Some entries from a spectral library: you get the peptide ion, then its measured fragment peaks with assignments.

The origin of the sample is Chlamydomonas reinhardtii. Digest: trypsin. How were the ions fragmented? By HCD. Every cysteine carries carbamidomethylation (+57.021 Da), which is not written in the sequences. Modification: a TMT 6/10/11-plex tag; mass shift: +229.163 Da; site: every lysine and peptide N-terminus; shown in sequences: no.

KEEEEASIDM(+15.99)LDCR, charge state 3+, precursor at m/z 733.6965
picco 110.07: 299 | picco 112.09: 45 [immonium R-NH3] | picco 120.08: 75 | picco 133.04: 150 [immonium C(cam)] |
picco 133.21: 45 | picco 136.07: 57 | picco 158.09: 56 [y1-NH3] | picco 159.08: 34 |
picco 164.05: 35 | picco 165.10: 35 | picco 169.10: 38 | picco 175.12: 199 [y1] |
picco 176.16: 64 | picco 198.08: 35 | picco 199.07: 44 | picco 201.12: 161 |
picco 229.12: 221 | picco 229.13: 53 | picco 230.16: 36 | picco 230.17: 744 [cleaved tag] |
picco 243.98: 45 | picco 243.99: 44 | picco 248.18: 57 | picco 249.12: 45 |
picco 258.44: 29 | picco 273.21: 59 | picco 277.12: 58 | picco 280.63: 30 |
picco 294.22: 42 [b1²⁺] | picco 301.24: 39 | picco 315.82: 31 | picco 318.12: 42 [y2-NH3] |
picco 322.19: 76 | picco 335.15: 999 [y2] | picco 340.15: 33 | picco 344.14: 52 |
picco 344.74: 53 | picco 345.19: 48 | picco 358.16: 49 | picco 358.74: 72 [b2²⁺] |
picco 363.19: 37 | picco 364.42: 35 | picco 376.27: 781 | picco 418.19: 67 |
picco 423.26: 77 [b3²⁺] | picco 433.15: 38 [y3-NH3] | picco 433.30: 54 | picco 473.78: 75 |
picco 475.34: 66 | picco 487.78: 179 [b4²⁺] | picco 516.30: 57 | picco 517.01: 35 |
picco 526.25: 34 | picco 538.30: 81 | picco 552.30: 383 [b5²⁺] | picco 562.26: 47 |
picco 563.26: 65 [y4] | picco 565.61: 38 | picco 573.82: 38 | picco 576.39: 166 |
picco 587.82: 209 [b6²⁺] | picco 602.33: 38 | picco 617.34: 130 | picco 617.38: 55 |
picco 622.33: 157 [b7-H2O²⁺] | picco 631.33: 383 [b7²⁺] | picco 646.30: 224 [y5-CH4SO] | picco 663.38: 65 |
picco 688.33: 39 | picco 688.39: 48 | picco 691.42: 42 | picco 701.87: 208 |
picco 705.34: 38 | picco 706.35: 44 | picco 711.28: 35 | picco 712.36: 451 [prec-CH4SO³⁺] |
picco 715.43: 67 | picco 745.39: 475 [b9²⁺] | picco 761.32: 128 [y6-CH4SO] | picco 786.91: 55 |
picco 789.38: 38 | picco 790.39: 39 | picco 792.43: 60 | picco 820.43: 45 |
picco 872.42: 46 | picco 890.42: 68 | picco 900.96: 213 | picco 905.51: 68 |
picco 946.34: 55 | picco 946.48: 49 | picco 961.44: 48 [y8-CH4SO] | picco 965.23: 44 |
picco 989.47: 211 | picco 1009.75: 42 | picco 1261.65: 49 [b7]
Chance of being right: 99%